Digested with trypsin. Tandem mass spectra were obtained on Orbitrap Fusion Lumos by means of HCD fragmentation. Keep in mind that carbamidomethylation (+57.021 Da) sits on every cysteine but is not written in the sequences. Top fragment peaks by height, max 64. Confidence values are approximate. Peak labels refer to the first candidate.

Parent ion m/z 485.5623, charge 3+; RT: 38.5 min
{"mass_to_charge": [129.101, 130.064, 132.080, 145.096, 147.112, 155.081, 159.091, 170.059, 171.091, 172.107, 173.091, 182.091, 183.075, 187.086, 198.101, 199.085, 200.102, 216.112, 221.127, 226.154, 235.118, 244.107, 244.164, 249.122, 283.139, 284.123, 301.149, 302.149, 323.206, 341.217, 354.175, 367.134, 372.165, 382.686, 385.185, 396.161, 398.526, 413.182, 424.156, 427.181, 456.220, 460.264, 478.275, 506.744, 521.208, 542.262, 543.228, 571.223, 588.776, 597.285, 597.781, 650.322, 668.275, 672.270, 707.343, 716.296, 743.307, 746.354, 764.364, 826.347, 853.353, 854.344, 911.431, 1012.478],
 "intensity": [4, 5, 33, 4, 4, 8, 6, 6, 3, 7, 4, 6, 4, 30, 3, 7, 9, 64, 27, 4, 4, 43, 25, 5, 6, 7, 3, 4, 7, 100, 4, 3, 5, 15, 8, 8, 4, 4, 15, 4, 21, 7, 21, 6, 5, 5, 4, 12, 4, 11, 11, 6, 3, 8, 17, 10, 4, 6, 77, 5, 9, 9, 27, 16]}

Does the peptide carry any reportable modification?
No, there is none to report.

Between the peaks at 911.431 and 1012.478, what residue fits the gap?
Taking the difference yields 101.047, in agreement with threonine (T), residue mass 101.048.

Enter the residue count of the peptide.
14 residues in total.

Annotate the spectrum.
y3: 341.217
y8: 764.364
a2: 216.112
b2: 244.107
int(TF-CO): 221.127
y9: 911.431
y2: 244.164
y9++: 456.220
y4: 478.275
y7: 707.343
y10: 1012.478
y8++: 382.686
y12-NH3++: 597.781
y12-H2O++: 597.285
int(QA): 200.102
int(AT-H2O): 155.081
y3-H2O: 323.206
int(QA-CO): 172.107
y4-H2O: 460.264
Imm-W: 159.091
y8-H2O: 746.354
y10++: 506.744
y6: 650.322
int(QAT-H2O): 283.139
b3: 372.165
y11++: 542.262
int(TF): 249.122
int(AT-CO): 145.096
y7++: 354.175
int(HP): 235.118
y2-H2O: 226.154
y1: 147.112
int(AT): 173.091
y1-H2O: 129.101
int(GGDH): 367.134
int(QAT): 301.149

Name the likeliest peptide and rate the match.
GWQATFGGGDHPPK, almost certain

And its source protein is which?
Glutathione S-transferase class-mu 26 kDa isozyme (P08515, Schistosoma japonicum), residues 205 to 218.

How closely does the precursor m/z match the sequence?
Since the calculated m/z is 485.5652, the error works out to -6.0 ppm.

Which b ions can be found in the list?
b2 and b3.

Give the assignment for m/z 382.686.
m/z 382.686 represents y8++, namely the last 8 residues (GGGDHPPK), charge 2+.